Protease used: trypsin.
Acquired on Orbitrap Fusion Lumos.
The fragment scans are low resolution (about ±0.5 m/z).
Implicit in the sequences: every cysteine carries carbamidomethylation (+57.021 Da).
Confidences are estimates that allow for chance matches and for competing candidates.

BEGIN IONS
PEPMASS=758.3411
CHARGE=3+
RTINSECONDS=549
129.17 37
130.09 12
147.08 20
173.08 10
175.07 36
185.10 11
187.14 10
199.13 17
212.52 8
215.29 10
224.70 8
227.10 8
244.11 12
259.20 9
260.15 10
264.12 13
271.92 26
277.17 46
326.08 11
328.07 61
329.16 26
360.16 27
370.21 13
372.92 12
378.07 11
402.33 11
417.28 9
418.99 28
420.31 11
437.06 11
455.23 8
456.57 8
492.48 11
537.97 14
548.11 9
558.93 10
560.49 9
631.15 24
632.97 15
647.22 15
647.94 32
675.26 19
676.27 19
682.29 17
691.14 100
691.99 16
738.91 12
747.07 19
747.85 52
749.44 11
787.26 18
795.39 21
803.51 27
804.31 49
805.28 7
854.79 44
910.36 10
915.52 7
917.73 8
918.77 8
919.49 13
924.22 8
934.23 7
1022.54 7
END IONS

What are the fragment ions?
y1 175.07 | y6²⁺ 402.33 | y3 417.28 | b3-H2O 418.99 | b3 437.06 | b4-H2O 548.11 | y11²⁺ 647.22 | y5 675.26 | y12²⁺ 691.14 | y13²⁺ 747.85 | y6 803.51 | y14²⁺ 804.31 | y15²⁺ 854.79 | y7 934.23

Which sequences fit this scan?
ECM(+15.99)ETLLSSNASMKEELER
Estimated confidence: 0.98

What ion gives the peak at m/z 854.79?
m/z 854.79 is due to y15²⁺, that is, the last 15 residues (TLLSSNASMKEELER), charge 2+.

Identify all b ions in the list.
b3.

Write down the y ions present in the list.
y1, y3, y5, y6, y7, y11, y12, y13, y14 and y15.

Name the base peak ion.
The m/z 691.14 peak is y12²⁺, meaning the last 12 residues (SSNASMKEELER), charge 2+.